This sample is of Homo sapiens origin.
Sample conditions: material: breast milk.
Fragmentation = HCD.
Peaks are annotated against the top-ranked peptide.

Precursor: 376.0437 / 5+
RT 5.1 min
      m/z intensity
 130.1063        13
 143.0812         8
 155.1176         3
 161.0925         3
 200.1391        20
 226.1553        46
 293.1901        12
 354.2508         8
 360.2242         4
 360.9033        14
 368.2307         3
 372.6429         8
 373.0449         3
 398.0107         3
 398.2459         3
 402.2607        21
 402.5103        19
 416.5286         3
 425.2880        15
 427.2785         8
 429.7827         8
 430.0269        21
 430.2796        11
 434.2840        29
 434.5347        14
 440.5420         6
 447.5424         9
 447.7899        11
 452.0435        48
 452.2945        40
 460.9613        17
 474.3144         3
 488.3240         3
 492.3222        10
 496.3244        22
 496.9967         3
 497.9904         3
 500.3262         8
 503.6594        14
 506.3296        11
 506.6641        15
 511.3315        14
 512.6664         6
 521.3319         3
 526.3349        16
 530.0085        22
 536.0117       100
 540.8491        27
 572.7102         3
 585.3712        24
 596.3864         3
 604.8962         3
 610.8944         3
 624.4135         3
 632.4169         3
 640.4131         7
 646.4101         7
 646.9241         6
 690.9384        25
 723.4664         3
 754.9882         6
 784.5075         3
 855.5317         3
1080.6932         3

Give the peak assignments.
ion	m/z
y2	161.0925
y4	360.2242
y5	488.3240
y6	585.3712
y6++	293.1901
y8	784.5075
y9	855.5317
y10++	492.3222
y11	1080.6932
y11++	540.8491
y11+++	360.9033
y12++	604.8962
y13++	640.4131
y13+++	427.2785
y14++	690.9384
y14+++	460.9613
y15++	754.9882
y15+++	503.6594
y16+++	536.0117
b2	143.0812
b4	368.2307
b5	496.3244
b10++	511.3315
b13++	646.4101
b15+++	506.3296
b17+++	572.7102
b18+++	596.3864
parent-NH3^5	372.6429
AK internal	200.1391
KP internal	226.1553
KPK internal	354.2508
AKPK internal	425.2880
PKTAK internal	526.3349
b15+++ iso1	506.6641

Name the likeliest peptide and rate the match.
- AAKPKTAKPKAAKPKKAAA (confidence 0.99)